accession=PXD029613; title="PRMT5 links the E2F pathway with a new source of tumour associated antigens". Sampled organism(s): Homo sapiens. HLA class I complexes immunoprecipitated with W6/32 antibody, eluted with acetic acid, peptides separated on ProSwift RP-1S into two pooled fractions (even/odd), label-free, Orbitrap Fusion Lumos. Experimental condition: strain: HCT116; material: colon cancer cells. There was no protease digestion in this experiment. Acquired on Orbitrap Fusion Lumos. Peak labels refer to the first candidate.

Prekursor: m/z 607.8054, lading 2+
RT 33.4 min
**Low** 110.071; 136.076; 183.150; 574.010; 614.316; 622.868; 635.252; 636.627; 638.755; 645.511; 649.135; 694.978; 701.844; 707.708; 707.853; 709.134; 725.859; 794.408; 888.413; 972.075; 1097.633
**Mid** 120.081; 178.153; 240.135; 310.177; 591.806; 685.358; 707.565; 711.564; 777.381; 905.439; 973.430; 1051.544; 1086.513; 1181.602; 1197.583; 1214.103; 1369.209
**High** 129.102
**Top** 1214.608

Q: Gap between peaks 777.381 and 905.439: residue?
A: Measured gap 128.058 versus residue mass 128.059: a match to glutamine (Q).

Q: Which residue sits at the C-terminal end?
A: Tyrosine (Y)

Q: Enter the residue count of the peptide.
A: The peptide has 9 residues.

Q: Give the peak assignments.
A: 310.177 = y2 +KY | 973.430 = y7 | 1086.513 = y8 +L | 614.316 = b5 | 777.381 = b6 +Y | 905.439 = b7 +Q | 888.413 = b7-NH3 | 1214.608 = precursor | 136.076 = imm Y

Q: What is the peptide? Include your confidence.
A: KLDEQYQKY, 99%

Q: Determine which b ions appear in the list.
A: b5, b6 and b7.

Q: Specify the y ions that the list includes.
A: y2, y7 and y8.